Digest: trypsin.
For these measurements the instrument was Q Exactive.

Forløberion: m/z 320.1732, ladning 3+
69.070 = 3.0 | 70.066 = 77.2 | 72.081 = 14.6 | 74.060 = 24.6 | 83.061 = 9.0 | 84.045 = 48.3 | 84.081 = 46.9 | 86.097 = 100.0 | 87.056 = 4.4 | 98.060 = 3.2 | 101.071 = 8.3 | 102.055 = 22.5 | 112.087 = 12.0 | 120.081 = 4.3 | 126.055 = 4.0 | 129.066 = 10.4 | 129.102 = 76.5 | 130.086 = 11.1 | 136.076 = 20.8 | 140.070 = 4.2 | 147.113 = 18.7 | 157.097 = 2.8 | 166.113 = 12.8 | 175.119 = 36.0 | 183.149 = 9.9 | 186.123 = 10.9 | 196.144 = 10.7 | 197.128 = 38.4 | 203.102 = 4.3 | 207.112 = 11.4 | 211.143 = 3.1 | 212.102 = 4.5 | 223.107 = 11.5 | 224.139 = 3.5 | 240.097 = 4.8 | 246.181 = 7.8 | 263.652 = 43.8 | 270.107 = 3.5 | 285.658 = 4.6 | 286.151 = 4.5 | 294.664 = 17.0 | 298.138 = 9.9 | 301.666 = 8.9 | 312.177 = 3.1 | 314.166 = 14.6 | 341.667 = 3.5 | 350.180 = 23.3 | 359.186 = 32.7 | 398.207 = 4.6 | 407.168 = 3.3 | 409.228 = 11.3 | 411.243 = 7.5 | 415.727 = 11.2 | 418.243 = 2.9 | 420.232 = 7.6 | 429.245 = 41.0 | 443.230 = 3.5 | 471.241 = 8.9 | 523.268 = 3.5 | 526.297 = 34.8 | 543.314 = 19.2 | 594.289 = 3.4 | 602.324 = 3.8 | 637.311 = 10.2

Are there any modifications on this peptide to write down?
No modifications to list.

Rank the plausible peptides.
QLEQERR - probable, 95%

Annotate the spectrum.
imm E-H2O (84.045) | imm L/I (86.097) | a1 (101.071) | imm E (102.055) | imm R-NH3 (112.087) | y2²⁺ (166.113) | y1 (175.119) | b2-H2O (224.139) | y4-H2O²⁺ (285.658) | y4-NH3²⁺ (286.151) | y4²⁺ (294.664) | p-H2O³⁺ (314.166) | y5-H2O²⁺ (350.180) | y5²⁺ (359.186) | y6²⁺ (415.727) | y3-NH3 (443.230)

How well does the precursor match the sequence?
A theoretical m/z of 320.1737 puts the error at -1.5 ppm.

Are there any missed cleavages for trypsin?
It contains 1, located after R6.